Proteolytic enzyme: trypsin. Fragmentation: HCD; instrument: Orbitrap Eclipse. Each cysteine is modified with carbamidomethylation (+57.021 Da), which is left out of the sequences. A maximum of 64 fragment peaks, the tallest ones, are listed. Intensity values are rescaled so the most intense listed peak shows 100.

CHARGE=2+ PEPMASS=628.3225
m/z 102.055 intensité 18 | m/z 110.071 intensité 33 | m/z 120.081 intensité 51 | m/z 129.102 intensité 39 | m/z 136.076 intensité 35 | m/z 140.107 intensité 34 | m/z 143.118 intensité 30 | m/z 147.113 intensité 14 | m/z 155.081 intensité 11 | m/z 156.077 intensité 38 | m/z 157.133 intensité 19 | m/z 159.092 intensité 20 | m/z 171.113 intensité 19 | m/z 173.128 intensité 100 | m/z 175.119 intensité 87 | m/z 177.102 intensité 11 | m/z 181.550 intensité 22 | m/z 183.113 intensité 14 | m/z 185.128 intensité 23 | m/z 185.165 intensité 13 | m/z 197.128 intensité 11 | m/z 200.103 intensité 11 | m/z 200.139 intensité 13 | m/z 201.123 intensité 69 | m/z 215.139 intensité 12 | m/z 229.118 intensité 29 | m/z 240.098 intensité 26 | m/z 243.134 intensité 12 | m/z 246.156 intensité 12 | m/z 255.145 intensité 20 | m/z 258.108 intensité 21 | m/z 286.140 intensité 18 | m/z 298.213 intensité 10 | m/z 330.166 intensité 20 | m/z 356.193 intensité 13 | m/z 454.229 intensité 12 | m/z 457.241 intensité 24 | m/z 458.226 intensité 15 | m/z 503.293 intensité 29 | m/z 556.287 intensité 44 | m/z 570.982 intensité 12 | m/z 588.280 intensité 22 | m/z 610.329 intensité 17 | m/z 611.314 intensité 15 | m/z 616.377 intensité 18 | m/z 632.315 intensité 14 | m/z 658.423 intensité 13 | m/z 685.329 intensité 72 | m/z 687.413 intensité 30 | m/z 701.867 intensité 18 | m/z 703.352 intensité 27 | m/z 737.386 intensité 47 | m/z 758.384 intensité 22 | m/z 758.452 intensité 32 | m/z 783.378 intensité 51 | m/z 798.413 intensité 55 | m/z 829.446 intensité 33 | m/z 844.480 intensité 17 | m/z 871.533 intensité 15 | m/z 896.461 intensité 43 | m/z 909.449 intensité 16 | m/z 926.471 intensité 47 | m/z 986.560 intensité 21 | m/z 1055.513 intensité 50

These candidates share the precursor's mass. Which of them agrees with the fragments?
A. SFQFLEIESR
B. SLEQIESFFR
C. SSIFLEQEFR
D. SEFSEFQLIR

B (SLEQIESFFR). b and y ions matched to peaks: 1 for A, 9 for B, 1 for C and 1 for D.

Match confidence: confident, 99%
Annotation:
102.055: immonium E
120.081: immonium F
173.128: a2
175.119: y1
183.113: b2-H2O
201.123: b2
330.166: b3
458.226: b4
556.287: y4
685.329: y5
798.413: y6
909.449: y7-NH3
926.471: y7
1055.513: y8